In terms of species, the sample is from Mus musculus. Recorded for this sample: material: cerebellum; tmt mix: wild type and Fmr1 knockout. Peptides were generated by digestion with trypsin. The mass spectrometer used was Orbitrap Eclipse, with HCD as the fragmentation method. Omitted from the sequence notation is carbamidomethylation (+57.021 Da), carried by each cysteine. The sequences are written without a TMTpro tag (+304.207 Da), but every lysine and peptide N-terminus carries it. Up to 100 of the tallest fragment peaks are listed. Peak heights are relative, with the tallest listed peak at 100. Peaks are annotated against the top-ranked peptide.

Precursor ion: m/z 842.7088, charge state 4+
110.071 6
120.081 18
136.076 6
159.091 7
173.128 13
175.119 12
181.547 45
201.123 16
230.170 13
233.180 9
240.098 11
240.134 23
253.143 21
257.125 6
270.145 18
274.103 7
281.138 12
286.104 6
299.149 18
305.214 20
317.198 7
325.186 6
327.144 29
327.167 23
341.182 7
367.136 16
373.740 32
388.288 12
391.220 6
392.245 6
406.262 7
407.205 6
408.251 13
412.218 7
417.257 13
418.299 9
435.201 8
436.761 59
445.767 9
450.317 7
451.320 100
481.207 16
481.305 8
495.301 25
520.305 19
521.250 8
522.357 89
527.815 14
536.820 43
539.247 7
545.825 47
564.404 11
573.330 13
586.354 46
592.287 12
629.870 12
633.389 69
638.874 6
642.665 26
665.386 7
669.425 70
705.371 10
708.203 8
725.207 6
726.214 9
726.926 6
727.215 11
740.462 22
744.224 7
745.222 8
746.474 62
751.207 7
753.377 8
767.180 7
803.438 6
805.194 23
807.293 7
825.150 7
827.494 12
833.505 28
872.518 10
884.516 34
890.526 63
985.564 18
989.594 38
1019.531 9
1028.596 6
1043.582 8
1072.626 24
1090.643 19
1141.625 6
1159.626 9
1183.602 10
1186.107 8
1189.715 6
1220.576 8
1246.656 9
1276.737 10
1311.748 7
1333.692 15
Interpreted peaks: 451.320 y1 | 522.357 y2 | 669.425 y3 | 740.462 y4 | 827.494 y5 | 884.516 y6 | 985.564 y7 | 1159.626 y9 | 1246.656 y10 | 1333.692 y11 | 406.262 b1 | 520.305 b2 | 633.389 b3 | 746.474 b4 | 833.505 b5 | 890.526 b6 | 989.594 b7 | 1090.643 b8 | 1189.715 b9 | 1276.737 b10 | 1141.625 y9-H2O | 872.518 b6-H2O | 1072.626 b8-H2O | 173.128 internal LS-CO | 201.123 internal LS | 274.103 internal SAD | 120.081 F immonium | 305.214 intact tag
Plausible peptides:
1) TNLLSGVTVSALSADTSLSSSSTGSAFAK - 0.99
Modifications: only the fixed ones
Calculated mass: 3366.8015 Da
Explained intensity: 45%
Backbone bonds with an ion: 20 of 28
Protein: Mitochondrial antiviral-signaling protein (Mavs, Q8VCF0)
Position in protein: 235-263
Species: Mus musculus
Residues the ladder does not order: A11-L18